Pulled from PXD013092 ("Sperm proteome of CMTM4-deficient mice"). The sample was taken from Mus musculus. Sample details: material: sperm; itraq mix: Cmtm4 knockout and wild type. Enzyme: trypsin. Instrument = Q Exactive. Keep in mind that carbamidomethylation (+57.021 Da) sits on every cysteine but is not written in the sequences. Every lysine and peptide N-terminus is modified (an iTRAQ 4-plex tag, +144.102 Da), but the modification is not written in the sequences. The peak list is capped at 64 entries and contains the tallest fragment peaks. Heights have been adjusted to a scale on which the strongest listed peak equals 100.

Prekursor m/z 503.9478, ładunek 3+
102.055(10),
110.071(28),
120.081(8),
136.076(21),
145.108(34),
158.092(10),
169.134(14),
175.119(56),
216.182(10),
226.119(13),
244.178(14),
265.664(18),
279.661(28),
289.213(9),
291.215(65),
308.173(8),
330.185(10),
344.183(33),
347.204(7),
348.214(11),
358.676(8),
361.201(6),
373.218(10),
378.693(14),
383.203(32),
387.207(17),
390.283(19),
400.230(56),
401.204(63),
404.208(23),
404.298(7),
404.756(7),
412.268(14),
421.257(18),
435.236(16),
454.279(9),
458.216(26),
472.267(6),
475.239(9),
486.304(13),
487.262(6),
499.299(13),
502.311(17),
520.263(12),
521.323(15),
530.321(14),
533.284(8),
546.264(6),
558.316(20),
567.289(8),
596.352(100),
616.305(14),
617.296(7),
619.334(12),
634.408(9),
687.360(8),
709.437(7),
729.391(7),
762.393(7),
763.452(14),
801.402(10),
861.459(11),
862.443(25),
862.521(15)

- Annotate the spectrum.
  175.12 y1, 400.23 y3, 499.30 y4, 596.35 y5, 709.44 y6, 308.17 b1, 421.26 b2, 558.32 b3, 279.66 b3 2+, 687.36 b4, 344.18 b4 2+, 801.40 b5, 401.20 b5 2+, 158.09 y1-NH3, 383.20 y3-NH3, 530.32 a3, 226.12 int PQ, 102.06 immonium E, 110.07 immonium H, 136.08 immonium Y, 145.11 tag ion

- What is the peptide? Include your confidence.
  YLHENLPVPQR
Reliability: near certain, 99%

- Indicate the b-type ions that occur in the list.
  b1, b2, b3, b4 and b5.

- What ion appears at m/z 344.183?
  m/z 344.183 represents b4 2+, namely the first 4 residues (YLHE), charge 2+.

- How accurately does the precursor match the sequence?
  Theoretical m/z = 503.9480, thus error = -0.4 ppm.